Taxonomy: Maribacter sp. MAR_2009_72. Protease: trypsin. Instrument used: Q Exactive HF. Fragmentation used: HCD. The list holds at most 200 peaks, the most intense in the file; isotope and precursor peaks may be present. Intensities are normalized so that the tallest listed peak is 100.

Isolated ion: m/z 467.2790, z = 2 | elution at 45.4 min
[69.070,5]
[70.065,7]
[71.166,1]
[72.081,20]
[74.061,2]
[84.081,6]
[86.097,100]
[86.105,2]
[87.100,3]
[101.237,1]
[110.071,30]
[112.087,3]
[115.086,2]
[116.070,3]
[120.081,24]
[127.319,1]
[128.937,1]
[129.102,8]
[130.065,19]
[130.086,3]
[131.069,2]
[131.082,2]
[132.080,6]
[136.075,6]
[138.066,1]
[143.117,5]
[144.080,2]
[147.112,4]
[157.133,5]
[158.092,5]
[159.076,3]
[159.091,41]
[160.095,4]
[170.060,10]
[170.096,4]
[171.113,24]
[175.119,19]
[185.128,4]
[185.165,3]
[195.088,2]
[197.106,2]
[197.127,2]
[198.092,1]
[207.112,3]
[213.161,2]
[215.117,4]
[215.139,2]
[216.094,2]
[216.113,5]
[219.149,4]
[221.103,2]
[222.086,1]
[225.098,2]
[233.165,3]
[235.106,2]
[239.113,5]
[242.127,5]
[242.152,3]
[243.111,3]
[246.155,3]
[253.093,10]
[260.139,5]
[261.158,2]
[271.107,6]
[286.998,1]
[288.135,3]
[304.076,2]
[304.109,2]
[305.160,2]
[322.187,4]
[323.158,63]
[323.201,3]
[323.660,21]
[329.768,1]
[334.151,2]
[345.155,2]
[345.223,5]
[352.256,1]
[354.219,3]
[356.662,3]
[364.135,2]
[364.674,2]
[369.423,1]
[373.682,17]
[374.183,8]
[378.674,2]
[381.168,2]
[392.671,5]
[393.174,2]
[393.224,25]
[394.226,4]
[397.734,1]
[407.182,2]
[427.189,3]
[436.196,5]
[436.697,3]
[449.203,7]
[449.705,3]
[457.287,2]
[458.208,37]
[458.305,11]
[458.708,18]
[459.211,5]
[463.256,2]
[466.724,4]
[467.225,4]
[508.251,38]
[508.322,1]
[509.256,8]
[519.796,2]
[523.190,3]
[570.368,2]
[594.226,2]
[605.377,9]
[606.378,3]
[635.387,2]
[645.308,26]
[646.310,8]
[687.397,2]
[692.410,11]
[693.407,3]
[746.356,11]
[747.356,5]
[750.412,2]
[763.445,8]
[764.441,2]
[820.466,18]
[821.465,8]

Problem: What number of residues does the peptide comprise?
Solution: It contains 9 residues.

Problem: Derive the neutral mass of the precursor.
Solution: 932.543 Da, i.e. (m/z − 1.00728) × 2.

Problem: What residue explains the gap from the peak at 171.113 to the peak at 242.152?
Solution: The residue mass of alanine (A) is 71.037, which matches the gap of 71.039.

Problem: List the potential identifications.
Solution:
#1 IGASFLVAR: 0.99

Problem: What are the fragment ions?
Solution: y1 = 175.119, y2 = 246.155, y3 = 345.223, y4 = 458.305, y5 = 605.377, y6 = 692.410, y7 = 763.445, y8 = 820.466, b2 = 171.113, b3 = 242.152, y1-NH3 = 158.092, a2 = 143.117, V immonium = 72.081, L/I immonium = 86.097, R-NH3 immonium = 112.087, F immonium = 120.081, L/I immonium 13C = 87.100, y5 13C = 606.378, y6 13C = 693.407, y8 13C = 821.465